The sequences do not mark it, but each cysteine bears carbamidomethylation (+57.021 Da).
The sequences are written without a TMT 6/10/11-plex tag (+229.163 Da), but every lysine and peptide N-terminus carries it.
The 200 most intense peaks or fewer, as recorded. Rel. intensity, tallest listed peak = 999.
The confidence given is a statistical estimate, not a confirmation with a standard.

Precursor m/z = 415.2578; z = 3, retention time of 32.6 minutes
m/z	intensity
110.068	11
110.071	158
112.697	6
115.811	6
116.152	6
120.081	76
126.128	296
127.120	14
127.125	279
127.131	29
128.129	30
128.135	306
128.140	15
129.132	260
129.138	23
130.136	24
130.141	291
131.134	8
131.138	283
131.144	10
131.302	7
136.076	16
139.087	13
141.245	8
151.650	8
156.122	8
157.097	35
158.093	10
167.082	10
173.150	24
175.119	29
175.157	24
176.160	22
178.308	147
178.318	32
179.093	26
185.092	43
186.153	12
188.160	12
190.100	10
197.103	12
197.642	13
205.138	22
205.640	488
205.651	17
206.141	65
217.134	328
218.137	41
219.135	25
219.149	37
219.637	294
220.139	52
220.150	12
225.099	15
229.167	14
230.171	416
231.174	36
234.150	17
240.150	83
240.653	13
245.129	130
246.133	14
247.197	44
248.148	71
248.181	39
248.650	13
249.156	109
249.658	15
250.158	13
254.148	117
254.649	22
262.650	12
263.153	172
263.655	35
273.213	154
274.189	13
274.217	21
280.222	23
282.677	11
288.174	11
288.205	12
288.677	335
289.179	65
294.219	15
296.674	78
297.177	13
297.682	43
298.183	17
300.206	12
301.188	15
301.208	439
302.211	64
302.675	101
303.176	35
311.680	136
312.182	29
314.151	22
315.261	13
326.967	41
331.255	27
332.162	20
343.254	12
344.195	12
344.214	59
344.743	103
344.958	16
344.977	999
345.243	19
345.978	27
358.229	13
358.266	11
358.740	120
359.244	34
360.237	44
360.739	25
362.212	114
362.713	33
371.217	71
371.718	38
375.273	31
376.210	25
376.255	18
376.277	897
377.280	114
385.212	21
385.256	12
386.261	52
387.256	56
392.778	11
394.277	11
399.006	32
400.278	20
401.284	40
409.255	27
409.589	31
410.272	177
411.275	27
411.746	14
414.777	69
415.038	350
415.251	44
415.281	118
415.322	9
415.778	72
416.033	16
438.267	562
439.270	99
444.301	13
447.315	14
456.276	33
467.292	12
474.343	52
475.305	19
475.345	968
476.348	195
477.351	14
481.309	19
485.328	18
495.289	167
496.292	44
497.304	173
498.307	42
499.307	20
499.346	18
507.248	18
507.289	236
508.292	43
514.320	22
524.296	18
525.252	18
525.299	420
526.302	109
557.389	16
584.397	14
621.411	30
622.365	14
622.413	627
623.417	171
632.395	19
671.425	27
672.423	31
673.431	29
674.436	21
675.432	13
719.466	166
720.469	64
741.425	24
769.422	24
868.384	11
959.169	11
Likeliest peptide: AHSPFVK - confident, 99%
Modifications: only the fixed ones
Calculated monoisotopic mass: 1242.7490 Da
Mass error: +2.0 ppm
Explained intensity: 64%
Bonds covered: 6 of 6
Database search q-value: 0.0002
Precursor neutral mass: 1242.752 Da
Order not fixed by the main ion series: none
Labelled peaks: [(110.071, "H immonium"), (120.081, "F immonium"), (126.128, "tag reporter"), (127.120, "tag reporter"), (127.125, "tag reporter"), (127.131, "tag reporter"), (128.129, "tag reporter"), (128.135, "tag reporter"), (128.140, "tag reporter"), (129.132, "tag reporter"), (129.138, "tag reporter"), (130.136, "tag reporter"), (130.141, "tag reporter"), (131.134, "tag reporter"), (131.138, "tag reporter"), (131.144, "tag reporter"), (157.097, "SP-28 internal"), (167.082, "SP-18 internal"), (185.092, "SP internal"), (197.103, "HS-28 internal"), (217.134, "PF-28 internal"), (218.137, "PF-28 internal M+1"), (219.637, "b2^2"), (220.139, "b2^2 M+1"), (225.099, "HS internal"), (230.171, "cleaved tag"), (231.174, "cleaved tag M+1"), (245.129, "PF internal"), (246.133, "PF internal M+1"), (254.148, "b3-18^2"), (254.649, "b3-18^2 M+1"), (263.153, "b3^2"), (263.655, "b3^2 M+1"), (273.213, "a1"), (274.217, "a1 M+1"), (301.208, "b1"), (302.211, "b1 M+1"), (302.675, "b4-18^2"), (303.176, "b4-18^2 M+1"), (311.680, "b4^2"), (312.182, "b4^2 M+1"), (314.151, "SPF-18 internal"), (332.162, "SPF internal"), (344.195, "PFV internal"), (358.266, "y1-18"), (360.237, "y4^2"), (360.739, "y4^2 M+1"), (376.210, "b5-18^2"), (376.277, "y1"), (377.280, "y1 M+1"), (385.212, "b5^2"), (409.255, "prec-18^3"), (409.589, "prec-18^3 M+1"), (410.272, "a2"), (411.275, "a2 M+1"), (438.267, "b2"), (439.270, "b2 M+1"), (475.345, "y2"), (476.348, "y2 M+1"), (477.351, "y2 M+2"), (497.304, "a3"), (498.307, "a3 M+1"), (499.307, "a3 M+2"), (507.289, "b3-18"), (508.292, "b3-18 M+1"), (525.299, "b3"), (526.302, "b3 M+1"), (622.413, "y3"), (623.417, "y3 M+1"), (719.466, "y4"), (720.469, "y4 M+1"), (741.425, "a5"), (769.422, "b5")]

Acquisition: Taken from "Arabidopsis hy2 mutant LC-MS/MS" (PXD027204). The sample is from Arabidopsis thaliana. Sample conditions: strain: Col-4; material: seedlings; genotype: wild type; medium: half-strength Murashige and Skoog, 1% sucrose, agar; fraction: 5. Proteins were digested with trypsin. These are HCD spectra acquired on Orbitrap Fusion Lumos.